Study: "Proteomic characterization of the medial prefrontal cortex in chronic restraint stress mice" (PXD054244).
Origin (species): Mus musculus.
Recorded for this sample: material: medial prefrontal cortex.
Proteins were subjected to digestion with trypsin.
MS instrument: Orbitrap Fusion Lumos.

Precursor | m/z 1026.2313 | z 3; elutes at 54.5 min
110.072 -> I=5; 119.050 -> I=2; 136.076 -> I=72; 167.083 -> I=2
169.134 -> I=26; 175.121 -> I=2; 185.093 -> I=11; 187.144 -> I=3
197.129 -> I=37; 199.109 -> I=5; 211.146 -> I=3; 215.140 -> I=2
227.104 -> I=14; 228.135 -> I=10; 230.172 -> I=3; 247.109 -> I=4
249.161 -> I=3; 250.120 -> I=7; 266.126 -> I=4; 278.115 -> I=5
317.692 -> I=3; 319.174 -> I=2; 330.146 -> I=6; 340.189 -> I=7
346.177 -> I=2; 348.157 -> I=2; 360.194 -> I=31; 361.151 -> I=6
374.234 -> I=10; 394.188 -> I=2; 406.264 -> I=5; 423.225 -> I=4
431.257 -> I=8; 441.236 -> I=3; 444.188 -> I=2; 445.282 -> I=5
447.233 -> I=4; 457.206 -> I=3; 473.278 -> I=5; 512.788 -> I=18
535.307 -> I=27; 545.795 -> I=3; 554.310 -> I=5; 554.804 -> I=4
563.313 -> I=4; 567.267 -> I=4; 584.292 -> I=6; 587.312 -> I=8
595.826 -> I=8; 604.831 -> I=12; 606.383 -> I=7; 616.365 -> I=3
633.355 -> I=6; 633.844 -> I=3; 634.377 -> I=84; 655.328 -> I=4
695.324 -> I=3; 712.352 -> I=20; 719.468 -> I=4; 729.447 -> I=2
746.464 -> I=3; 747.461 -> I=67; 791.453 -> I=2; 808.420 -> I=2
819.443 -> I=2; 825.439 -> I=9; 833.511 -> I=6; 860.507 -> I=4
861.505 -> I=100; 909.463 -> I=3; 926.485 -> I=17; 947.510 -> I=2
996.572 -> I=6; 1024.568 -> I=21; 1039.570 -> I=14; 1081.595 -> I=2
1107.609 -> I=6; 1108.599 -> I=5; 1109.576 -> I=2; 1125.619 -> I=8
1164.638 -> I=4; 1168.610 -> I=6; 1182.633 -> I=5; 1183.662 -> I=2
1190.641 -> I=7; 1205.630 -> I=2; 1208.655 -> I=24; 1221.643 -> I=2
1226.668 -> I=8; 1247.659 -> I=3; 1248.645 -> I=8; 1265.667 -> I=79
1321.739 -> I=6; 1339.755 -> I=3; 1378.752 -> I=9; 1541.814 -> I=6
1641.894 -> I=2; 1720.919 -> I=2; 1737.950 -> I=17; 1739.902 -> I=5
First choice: [TMTpro]-TEVLNYTTIPVYLPEITIGAHQGSR
How sure: 99%
Other contenders: n/a
PTMs: a TMTpro tag on the N-terminus
Formula: C133[13C]7H223N33[15N]2O42
Calculated mass: 3075.6565 Da
Precursor error: +5.0 ppm
Intensity explained: 81%
Bonds covered: 22 of 24
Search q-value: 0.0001
Source protein: NADH dehydrogenase [ubiquinone] 1 alpha subcomplex subunit 10, mitochondrial (Ndufa10, Q99LC3)
Organism: Mus musculus
Observed mass: 3075.672 Da
Order taken from the database: P10-V11, G23-S24
Peak annotations:
861.505: b5+
634.377: b3+
1265.667: y12+
136.076: imm(Y)
747.461: b4+
197.129: internal PV
360.194: internal PVY
535.307: b2+
169.134: internal PV-CO
1208.655: b8-H2O+
1024.568: b6+
712.352: y7+
926.485: y9+
1737.950: y16+
227.104: internal PE
1039.570: y10+
228.135: internal LN
1378.752: y13+
825.439: y8+
1125.619: b7+
1226.668: b8+
1248.645: y12-NH3+
606.383: a3+
340.189: internal LPE
250.120: internal NY-CO
1541.814: y14+
1107.609: b7-H2O+
584.292: y5+
1321.739: b9-H2O+
1168.610: y11+
833.511: a5+
996.572: a6+
406.264: b1+
473.278: internal IPVY
110.072: imm(H)
1108.599: y20++
199.109: internal PE-CO
278.115: internal NY
447.233: y4+
655.328: y6+
567.267: y5-NH3+
266.126: internal HQ
719.468: a4+
1247.659: y12-H2O+
695.324: y7-NH3+
1339.755: b9+
441.236: internal PEIT
909.463: y9-NH3+
211.146: internal IP
616.365: b3-H2O+
187.144: internal TI-CO
319.174: y3+
729.447: b4-H2O+
1720.919: y16-NH3+
175.121: y1+
394.188: internal GAHQ
215.140: internal TI